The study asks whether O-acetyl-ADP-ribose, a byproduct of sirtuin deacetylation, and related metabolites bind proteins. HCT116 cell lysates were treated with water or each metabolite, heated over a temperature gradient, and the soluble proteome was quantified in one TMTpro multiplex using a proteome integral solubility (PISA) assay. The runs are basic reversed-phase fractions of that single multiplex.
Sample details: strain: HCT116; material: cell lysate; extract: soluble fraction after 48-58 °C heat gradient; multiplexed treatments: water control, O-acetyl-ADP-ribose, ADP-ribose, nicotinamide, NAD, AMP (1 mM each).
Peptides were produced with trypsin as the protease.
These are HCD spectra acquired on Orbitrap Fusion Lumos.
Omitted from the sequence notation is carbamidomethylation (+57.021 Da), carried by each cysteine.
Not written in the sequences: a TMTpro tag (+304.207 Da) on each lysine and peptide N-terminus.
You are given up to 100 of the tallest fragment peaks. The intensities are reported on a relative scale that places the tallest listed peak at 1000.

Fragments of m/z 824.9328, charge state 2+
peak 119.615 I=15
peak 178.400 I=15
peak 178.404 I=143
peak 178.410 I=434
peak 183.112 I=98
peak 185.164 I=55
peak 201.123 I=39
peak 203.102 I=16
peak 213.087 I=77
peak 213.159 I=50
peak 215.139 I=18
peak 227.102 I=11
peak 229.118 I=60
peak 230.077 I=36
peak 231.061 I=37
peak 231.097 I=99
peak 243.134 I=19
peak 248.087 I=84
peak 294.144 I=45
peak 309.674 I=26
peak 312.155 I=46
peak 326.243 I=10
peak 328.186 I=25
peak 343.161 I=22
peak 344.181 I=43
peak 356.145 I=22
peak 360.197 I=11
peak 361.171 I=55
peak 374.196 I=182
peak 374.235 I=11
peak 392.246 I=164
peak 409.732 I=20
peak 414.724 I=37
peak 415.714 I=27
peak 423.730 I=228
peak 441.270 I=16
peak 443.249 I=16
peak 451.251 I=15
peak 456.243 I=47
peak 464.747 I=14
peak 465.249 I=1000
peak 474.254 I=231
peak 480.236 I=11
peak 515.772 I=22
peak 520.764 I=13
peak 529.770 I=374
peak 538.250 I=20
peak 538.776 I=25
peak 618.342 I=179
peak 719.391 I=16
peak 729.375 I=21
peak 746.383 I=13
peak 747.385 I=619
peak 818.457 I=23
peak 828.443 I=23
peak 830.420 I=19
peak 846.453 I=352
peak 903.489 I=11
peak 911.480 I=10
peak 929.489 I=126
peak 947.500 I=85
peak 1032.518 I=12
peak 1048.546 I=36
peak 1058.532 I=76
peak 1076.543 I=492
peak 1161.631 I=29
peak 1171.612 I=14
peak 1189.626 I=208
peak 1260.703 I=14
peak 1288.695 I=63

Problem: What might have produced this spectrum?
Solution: SPEEVTELVLDN
Certainty: confident, 99%
Alternative assignments: none

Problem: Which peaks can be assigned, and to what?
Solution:
y2	248.087
y3	361.171
b1	392.246
b3	618.342
b4	747.385
b5	846.453
b6	947.500
b7	1076.543
b8	1189.626
b9	1288.695
y2-H2O	230.077
y2-NH3	231.061
y3-H2O	343.161
b4-H2O	729.375
b5-H2O	828.443
b6-H2O	929.489
b7-H2O	1058.532
b8-H2O	1171.612
a4	719.391
a5	818.457
a7	1048.546
a8	1161.631
a9	1260.703
int VT-H2O	183.112
int LV-CO	185.164
int VT	201.123
int TE-CO	203.102
int TE-H2O	213.087
int LV	213.159
int EL-CO	215.139
int PE	227.102
int EV	229.118
int TE	231.097
int EL	243.134
int LVL	326.243
int VLD	328.186
int TEL	344.181
int PEE	356.145
int LVLD	441.270
int VTEL	443.249

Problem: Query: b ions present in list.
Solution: b1, b3, b4, b5, b6, b7, b8 and b9.